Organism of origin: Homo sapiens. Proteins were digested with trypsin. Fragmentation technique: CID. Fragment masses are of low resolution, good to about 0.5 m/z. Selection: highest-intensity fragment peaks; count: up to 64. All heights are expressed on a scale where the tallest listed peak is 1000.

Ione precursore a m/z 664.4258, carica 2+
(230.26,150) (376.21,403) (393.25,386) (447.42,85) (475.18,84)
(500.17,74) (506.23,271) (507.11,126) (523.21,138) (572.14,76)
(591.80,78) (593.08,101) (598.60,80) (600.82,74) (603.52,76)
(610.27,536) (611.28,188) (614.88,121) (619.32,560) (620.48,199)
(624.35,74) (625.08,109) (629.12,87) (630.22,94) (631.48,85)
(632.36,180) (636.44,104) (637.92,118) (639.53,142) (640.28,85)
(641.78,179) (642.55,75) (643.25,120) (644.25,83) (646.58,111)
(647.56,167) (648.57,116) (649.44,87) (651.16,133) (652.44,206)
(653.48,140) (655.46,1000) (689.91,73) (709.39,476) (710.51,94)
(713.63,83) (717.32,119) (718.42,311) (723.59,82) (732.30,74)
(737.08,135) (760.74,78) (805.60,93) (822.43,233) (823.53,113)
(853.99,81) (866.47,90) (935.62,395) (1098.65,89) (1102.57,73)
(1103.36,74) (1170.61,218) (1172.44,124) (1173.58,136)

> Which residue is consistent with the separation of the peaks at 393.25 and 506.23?
The spacing of 112.98 matches leucine or isoleucine (L/I), whose residue mass is 113.08.

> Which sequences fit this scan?
(tmt)-YLLVSFK(tmt)
ID confidence: high

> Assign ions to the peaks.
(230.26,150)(n/a) (376.21,403)(y1) (393.25,386)(b1) (447.42,85)(n/a) (475.18,84)(n/a)
(500.17,74)(n/a) (506.23,271)(b2) (507.11,126)(n/a) (523.21,138)(y2) (572.14,76)(n/a)
(591.80,78)(n/a) (593.08,101)(n/a) (598.60,80)(n/a) (600.82,74)(n/a) (603.52,76)(n/a)
(610.27,536)(y3) (611.28,188)(y3+i) (614.88,121)(n/a) (619.32,560)(b3) (620.48,199)(b3+i)
(624.35,74)(n/a) (625.08,109)(n/a) (629.12,87)(n/a) (630.22,94)(n/a) (631.48,85)(n/a)
(632.36,180)(n/a) (636.44,104)(n/a) (637.92,118)(n/a) (639.53,142)(n/a) (640.28,85)(n/a)
(641.78,179)(n/a) (642.55,75)(n/a) (643.25,120)(n/a) (644.25,83)(n/a) (646.58,111)(n/a)
(647.56,167)(n/a) (648.57,116)(n/a) (649.44,87)(n/a) (651.16,133)(n/a) (652.44,206)(n/a)
(653.48,140)(n/a) (655.46,1000)(prec-H2O(2+)) (689.91,73)(n/a) (709.39,476)(y4) (710.51,94)(y4+i)
(713.63,83)(n/a) (717.32,119)(n/a) (718.42,311)(b4) (723.59,82)(n/a) (732.30,74)(n/a)
(737.08,135)(n/a) (760.74,78)(n/a) (805.60,93)(n/a) (822.43,233)(y5) (823.53,113)(y5+i)
(853.99,81)(n/a) (866.47,90)(n/a) (935.62,395)(y6) (1098.65,89)(n/a) (1102.57,73)(n/a)
(1103.36,74)(n/a) (1170.61,218)(n/a) (1172.44,124)(n/a) (1173.58,136)(n/a)